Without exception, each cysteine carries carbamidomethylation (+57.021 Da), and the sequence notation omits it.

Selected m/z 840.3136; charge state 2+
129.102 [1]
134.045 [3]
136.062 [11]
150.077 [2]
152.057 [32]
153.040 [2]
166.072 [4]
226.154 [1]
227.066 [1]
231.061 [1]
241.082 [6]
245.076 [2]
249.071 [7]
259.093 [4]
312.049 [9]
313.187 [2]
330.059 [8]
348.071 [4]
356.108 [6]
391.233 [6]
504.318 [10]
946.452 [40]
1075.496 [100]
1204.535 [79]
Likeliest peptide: KYVIS[+79.9663]DEEEEEDD
Estimated probability: 99%
Not ruled out: nothing close
Calculated mass: 1678.6135 Da | Precursor mass error: -0.5 ppm | Backbone bonds with an ion: 4 of 12 | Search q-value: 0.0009 | Taxon: Mus musculus | Residues the ladder does not order: K1-V3, S5-E11
Fragment assignments: {"y1": 134.045, "y2": 249.071, "b3": 391.233, "b4": 504.318, "y2-18": 231.061, "b8-98": 946.452, "b9-98": 1075.496, "b10-98": 1204.535, "int. DE-18": 227.066, "int. EE-18": 241.082, "int. DE": 245.076, "int. EE": 259.093}

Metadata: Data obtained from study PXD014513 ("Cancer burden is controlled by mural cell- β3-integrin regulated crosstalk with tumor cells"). The sample is from Mus musculus. Recorded for this sample: extract: TiO2 phosphopeptide enrichment. Digestion of the proteins employed trypsin. The peptides were measured on Q Exactive Plus.